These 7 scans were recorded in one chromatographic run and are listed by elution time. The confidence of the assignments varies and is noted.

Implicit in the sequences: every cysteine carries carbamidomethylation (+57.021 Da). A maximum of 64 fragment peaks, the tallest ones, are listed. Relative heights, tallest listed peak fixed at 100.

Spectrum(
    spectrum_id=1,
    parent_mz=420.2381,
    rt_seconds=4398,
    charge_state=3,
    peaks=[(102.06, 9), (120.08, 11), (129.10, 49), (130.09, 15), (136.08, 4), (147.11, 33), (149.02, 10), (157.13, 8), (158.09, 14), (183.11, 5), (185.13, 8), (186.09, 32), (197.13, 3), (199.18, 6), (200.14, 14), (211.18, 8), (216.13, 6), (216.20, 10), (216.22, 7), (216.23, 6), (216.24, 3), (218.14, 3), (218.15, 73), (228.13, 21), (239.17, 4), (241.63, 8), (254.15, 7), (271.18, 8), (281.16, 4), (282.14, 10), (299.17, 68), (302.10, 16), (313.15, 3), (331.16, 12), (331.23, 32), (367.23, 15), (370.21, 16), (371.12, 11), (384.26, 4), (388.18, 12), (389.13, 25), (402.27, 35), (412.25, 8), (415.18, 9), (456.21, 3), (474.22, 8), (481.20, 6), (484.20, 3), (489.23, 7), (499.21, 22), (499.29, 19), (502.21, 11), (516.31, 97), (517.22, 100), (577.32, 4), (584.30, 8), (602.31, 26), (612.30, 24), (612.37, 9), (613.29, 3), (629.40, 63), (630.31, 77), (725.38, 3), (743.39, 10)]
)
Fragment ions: 147.11 y(1); 218.15 y(2); 331.23 y(3); 402.27 y(4); 516.31 y(5); 629.40 y(6); 216.13 b(2); 331.16 b(3); 388.18 b(4); 517.22 b(5); 630.31 b(6); 743.39 b(7); 129.10 y(1)-H2O; 130.09 y(1)-NH3; 200.14 y(2)-H2O; 384.26 y(4)-H2O; 499.29 y(5)-NH3; 612.37 y(6)-NH3; 313.15 b(3)-H2O; 499.21 b(5)-H2O; 612.30 b(6)-H2O; 725.38 b(7)-H2O; 489.23 a(5); 602.31 a(6); 157.13 int. AI-CO; 158.09 int. NA-CO; 185.13 int. AI; 186.09 int. NA; 228.13 int. LN; 299.17 int. LNA; 302.10 int. N(deam)GE; 370.21 int. NAIA; 389.13 int. SN(deam)GE; 412.25 int. ILNA; 415.18 int. N(deam)GEI; 102.06 immonium E
Matches:
1) KSN(deam)GEILNAIAK, probability 99%
Molecular formula: C54H95N15O19; Error: -0.3 ppm

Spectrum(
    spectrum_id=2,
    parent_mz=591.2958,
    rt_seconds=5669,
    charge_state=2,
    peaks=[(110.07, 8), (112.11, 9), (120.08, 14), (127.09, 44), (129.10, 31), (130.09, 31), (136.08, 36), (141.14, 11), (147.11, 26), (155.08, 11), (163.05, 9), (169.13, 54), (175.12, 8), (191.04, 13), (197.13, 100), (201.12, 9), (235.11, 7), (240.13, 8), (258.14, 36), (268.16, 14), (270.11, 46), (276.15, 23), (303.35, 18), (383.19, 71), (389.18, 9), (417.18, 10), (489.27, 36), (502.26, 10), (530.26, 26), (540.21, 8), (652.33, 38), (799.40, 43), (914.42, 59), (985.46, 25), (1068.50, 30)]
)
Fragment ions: 147.11 y(1); 276.15 y(2); 489.27 y(4); 652.33 y(5); 799.40 y(6); 914.42 y(7); 985.46 y(8); 197.13 b(2); 268.16 b(3); 383.19 b(4); 530.26 b(5); 129.10 y(1)-H2O; 130.09 y(1)-NH3; 258.14 y(2)-H2O; 112.11 a(1); 169.13 a(2); 502.26 a(5); 540.21 int. DFYN; 120.08 immonium F; 136.08 immonium Y
Matches:
1) (+26)-IGADFYNVEK, probability 80%

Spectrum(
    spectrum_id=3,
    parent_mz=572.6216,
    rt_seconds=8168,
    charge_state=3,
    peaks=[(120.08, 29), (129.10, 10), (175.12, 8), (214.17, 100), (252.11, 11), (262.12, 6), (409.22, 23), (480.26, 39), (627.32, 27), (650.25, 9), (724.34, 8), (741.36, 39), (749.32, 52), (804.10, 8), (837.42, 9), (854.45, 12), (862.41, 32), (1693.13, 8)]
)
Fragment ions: 175.12 y(1); 409.22 y(3); 480.26 y(4); 627.32 y(5); 741.36 y(6); 854.45 y(7); 252.11 b(2); 650.25 b(6); 749.32 b(7); 862.41 b(8); 724.34 y(6)-NH3; 837.42 y(7)-NH3; 262.12 int. NF; 120.08 immonium F
Matches:
1) NHPN(deam)ADVLLNFASFR, probability 85%
2) N(deam)HPNADVLLNFASFR, probability 5%
Too few site-determining ions to place the modification firmly.
Molecular formula: C77H114N22O23; Error: +0.1 ppm

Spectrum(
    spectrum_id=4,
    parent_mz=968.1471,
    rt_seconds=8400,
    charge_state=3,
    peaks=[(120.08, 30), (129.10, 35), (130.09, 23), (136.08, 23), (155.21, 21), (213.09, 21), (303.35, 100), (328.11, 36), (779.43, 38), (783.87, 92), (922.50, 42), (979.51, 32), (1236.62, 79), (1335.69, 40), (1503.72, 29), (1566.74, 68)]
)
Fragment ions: 779.43 y(7); 1566.74 y(14); 783.87 y(14)++; 922.50 b(8); 1236.62 b(11); 1335.69 b(12); 129.10 y(1)-H2O; 130.09 y(1)-NH3; 213.09 int. PD; 328.11 int. PDD; 120.08 immonium F; 136.08 immonium Y
Matches:
1) KPVSYFSIGQEVPDDLM(ox)EAGADYLLK at M+1, probability 60%

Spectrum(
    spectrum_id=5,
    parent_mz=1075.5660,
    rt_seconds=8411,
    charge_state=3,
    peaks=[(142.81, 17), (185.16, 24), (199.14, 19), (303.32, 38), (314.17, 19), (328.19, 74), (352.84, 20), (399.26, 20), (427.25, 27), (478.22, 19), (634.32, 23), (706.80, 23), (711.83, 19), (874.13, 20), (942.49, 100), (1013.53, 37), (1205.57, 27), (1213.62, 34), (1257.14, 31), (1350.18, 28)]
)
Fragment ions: 942.49 y(8); 1013.53 y(9); 1213.62 y(21)++; 1257.14 y(22)++; 328.19 b(3); 427.25 b(4); 185.16 a(2); 399.26 a(4); 199.14 int. VV; 314.17 int. VDV
Matches:
1) IVDVVNASPETVDQLM(ox)KLELAPEVDVEVR at M+1, probability 60%

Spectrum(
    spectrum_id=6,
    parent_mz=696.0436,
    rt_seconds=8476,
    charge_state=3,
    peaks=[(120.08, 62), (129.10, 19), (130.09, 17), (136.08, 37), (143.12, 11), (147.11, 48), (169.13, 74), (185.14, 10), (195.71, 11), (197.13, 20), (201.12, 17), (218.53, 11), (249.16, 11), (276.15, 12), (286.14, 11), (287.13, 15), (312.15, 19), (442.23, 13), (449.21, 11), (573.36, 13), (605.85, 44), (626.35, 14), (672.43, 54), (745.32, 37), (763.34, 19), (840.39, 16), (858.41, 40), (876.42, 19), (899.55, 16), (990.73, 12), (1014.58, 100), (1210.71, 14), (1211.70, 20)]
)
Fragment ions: 147.11 y(1); 276.15 y(2); 573.36 y(5); 672.43 y(6); 899.55 y(9); 1014.58 y(10); 1210.71 y(12); 605.85 y(12)++; 763.34 b(10); 876.42 b(11); 129.10 y(1)-H2O; 130.09 y(1)-NH3; 745.32 b(10)-H2O; 858.41 b(11)-H2O; 169.13 int. PV-CO; 197.13 int. PV; 287.13 int. TGGA; 312.15 int. PVN(deam); 120.08 immonium F
Matches:
1) GAGSGFTGGALPVN(deam)GGIVLALEK, probability 90%
Molecular formula: C93H152N24O30; Error: -0.8 ppm

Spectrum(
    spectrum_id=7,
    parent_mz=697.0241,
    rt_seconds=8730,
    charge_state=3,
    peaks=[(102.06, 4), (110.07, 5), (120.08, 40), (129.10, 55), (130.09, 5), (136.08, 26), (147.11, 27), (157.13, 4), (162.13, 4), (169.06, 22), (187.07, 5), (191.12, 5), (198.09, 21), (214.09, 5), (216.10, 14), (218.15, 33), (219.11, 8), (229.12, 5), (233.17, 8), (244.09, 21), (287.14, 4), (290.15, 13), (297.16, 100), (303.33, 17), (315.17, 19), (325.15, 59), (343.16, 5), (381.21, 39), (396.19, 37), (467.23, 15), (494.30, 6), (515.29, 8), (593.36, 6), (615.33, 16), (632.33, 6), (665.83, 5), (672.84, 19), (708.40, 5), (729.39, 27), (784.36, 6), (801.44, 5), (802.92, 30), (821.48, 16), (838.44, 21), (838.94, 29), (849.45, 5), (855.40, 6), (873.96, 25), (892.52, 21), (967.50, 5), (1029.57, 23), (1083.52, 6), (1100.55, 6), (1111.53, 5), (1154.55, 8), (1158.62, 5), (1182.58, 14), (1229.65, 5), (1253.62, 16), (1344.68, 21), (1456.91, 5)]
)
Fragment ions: -
Matches: no peptide assigned

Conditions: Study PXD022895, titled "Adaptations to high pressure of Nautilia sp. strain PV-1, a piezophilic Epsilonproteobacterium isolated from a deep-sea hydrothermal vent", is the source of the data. The sample was taken from Nautilia sp. PV-1. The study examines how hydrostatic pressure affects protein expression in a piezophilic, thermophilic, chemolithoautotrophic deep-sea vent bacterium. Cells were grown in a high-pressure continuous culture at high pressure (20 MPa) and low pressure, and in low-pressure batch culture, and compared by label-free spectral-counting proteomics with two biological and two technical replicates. The sample: strain: PV-1; material: cells; genome: NZ_CP026530. Cleaved with trypsin. Instrument: Q Exactive HF.